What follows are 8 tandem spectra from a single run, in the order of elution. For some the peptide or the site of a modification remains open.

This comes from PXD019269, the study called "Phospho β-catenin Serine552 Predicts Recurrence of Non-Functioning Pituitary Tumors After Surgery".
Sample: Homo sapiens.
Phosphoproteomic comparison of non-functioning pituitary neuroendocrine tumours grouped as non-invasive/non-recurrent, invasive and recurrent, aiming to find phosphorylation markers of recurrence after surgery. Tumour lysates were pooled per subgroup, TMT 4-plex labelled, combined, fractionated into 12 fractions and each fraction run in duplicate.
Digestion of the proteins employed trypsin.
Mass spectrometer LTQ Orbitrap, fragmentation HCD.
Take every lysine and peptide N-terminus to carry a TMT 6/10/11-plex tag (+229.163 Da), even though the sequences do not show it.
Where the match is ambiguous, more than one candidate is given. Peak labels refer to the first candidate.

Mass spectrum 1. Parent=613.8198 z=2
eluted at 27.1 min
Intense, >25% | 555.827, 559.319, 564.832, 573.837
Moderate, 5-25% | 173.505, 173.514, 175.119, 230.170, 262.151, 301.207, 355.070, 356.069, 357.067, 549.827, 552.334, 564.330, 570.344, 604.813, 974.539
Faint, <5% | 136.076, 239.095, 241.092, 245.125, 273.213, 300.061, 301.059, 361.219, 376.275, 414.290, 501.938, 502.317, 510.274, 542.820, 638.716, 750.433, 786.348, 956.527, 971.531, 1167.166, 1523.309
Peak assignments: 175.119 = y1+, 230.170 = whole tag, 245.125 = y2-NH3+, 262.151 = y2+, 273.213 = a1+, 301.207 = b1+, 361.219 = y3+, 414.290 = b2+, 559.319 = y5+, 564.832 = precursor-H3PO4++, 570.344 = b4-H3PO4+, 604.813 = precursor-H2O++
Top candidate: AISS(+79.97)PTVSR - 0.85; or AIS(+79.97)SPTVSR - 0.10

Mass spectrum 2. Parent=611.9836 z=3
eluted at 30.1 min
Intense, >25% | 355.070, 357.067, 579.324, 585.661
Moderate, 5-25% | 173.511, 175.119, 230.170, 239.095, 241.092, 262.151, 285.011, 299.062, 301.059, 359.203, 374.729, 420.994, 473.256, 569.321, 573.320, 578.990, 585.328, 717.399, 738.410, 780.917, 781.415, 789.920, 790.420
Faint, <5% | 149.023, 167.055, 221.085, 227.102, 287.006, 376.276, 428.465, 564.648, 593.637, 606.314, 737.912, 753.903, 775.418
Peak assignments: 175.119 = y1+, 230.170 = whole tag, 262.151 = y2+, 374.729 = y4++, 473.256 = b3-H3PO4+, 579.324 = precursor-H3PO4+++, 606.314 = precursor-NH3+++, 737.912 = b10-H3PO4++, 738.410 = b10-H3PO4++ isotope, 781.415 = b11-H3PO4++
Top candidate: SS(+79.97)SVTSIDKESR - 0.20; or S(+79.97)SSVTSIDKESR - 0.20; or SSS(+79.97)VTSIDKESR - 0.20; or SSSVTS(+79.97)IDKESR - 0.15; or other - 0.25

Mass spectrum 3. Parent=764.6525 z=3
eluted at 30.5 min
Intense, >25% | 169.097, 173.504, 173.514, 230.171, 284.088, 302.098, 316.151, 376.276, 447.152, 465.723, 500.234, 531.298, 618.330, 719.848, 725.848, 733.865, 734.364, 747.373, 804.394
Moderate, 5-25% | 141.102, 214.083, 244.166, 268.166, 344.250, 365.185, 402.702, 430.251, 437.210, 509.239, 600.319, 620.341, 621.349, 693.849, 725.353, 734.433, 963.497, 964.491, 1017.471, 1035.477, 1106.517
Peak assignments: none
Top candidate: unknown

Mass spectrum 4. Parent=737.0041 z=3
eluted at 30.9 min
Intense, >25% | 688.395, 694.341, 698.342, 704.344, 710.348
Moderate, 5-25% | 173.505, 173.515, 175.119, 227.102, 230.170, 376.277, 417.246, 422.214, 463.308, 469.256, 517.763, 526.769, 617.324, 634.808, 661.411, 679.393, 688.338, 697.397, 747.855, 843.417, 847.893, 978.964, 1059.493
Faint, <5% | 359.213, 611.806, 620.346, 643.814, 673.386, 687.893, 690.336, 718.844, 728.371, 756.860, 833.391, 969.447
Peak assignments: 175.119 = y1+, 227.102 = int(EP), 230.170 = whole tag, 417.246 = y3+, 422.214 = y7++, 469.256 = b8-H3PO4++, 526.769 = b9-H3PO4++, 617.324 = y5+, 634.808 = b11-H3PO4++, 704.344 = precursor-H3PO4+++, 747.855 = b13-H3PO4++, 843.417 = y7+, 847.893 = b15-H3PO4++, 1059.493 = y9+
Top candidate: GRGPPSSS(+79.97)DSEPEAELER - 0.40; or GRGPPS(+79.97)SSDSEPEAELER - 0.25; or GRGPPSS(+79.97)SDSEPEAELER - 0.25

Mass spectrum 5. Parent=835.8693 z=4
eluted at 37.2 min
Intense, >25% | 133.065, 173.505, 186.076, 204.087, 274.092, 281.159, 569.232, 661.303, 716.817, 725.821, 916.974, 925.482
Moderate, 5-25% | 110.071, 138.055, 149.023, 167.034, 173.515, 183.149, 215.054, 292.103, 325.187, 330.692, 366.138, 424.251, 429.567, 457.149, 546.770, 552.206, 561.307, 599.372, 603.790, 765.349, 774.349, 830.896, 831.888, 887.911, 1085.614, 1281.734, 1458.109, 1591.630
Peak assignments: 110.071 = Imm-H, 281.159 = b3++, 325.187 = int(PLN), 330.692 = b4++, 424.251 = b2+, 546.770 = b8++, 561.307 = b3+, 603.790 = b9++, 661.303 = b10++, 716.817 = b11-H2O++, 725.821 = b11++, 765.349 = b12-H2O++, 774.349 = b12++, 830.896 = b13++, 887.911 = b14++
Top candidate: GHHVTDSENDEPLNLNASDS(+79.97)ESEELHR - 0.30; or GHHVTDSENDEPLNLNASDSES(+79.97)EELHR - 0.30; or GHHVTDSENDEPLNLNAS(+79.97)DSESEELHR - 0.30

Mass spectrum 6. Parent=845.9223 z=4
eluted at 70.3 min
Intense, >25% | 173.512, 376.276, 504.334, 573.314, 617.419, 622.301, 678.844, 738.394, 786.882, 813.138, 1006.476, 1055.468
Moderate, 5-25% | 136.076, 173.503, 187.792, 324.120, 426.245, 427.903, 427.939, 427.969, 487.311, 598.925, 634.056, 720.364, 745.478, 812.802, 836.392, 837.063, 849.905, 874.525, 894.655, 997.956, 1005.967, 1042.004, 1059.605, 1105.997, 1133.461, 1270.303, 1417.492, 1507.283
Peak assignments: 136.076 = Imm-Y, 376.276 = y1+, 487.311 = y2-NH3+, 504.334 = y2+, 573.314 = b7-H3PO4++, 617.419 = y3+, 622.301 = b7++, 678.844 = b8++, 720.364 = b9-H2O++, 745.478 = y4+, 786.882 = b10++, 849.905 = b12-H2O++, 874.525 = y5+, 997.956 = b14++, 1006.476 = b15-H3PO4++, 1055.468 = b15++, 1059.605 = y7+
Top candidate: SSKS(+79.97)AEDLTDGSYDDVLNAEQLQK - 0.35; or S(+79.97)SKSAEDLTDGSYDDVLNAEQLQK - 0.30; or SS(+79.97)KSAEDLTDGSYDDVLNAEQLQK - 0.25

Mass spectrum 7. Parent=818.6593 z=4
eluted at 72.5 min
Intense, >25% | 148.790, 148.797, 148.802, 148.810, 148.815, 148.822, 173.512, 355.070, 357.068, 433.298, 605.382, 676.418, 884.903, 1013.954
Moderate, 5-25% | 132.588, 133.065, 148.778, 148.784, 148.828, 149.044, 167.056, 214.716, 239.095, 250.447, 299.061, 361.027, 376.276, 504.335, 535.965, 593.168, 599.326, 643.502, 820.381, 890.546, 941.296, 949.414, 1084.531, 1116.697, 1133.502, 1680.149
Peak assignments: 376.276 = y1+, 433.298 = y2+, 504.335 = y3+, 605.382 = y4+, 676.418 = y5+, 820.381 = b14++, 884.903 = b15++, 949.414 = b16++, 1013.954 = b17++, 1133.502 = b20-H2O++
Top candidate: AISVRGDSEEAS(+79.97)GAEEEVGTVAAAATAGK - 0.40; or AISVRGDS(+79.97)EEASGAEEEVGTVAAAATAGK - 0.30; or AIS(+79.97)VRGDSEEASGAEEEVGTVAAAATAGK - 0.20

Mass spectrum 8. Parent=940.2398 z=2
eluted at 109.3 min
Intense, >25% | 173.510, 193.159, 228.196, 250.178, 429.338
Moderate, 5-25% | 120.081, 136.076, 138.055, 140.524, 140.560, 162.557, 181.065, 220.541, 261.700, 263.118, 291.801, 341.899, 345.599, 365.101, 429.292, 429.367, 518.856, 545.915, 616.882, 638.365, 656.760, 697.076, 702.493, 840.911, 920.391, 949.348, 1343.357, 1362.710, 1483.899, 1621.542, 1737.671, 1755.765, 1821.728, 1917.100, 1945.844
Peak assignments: none
Top candidate: unassigned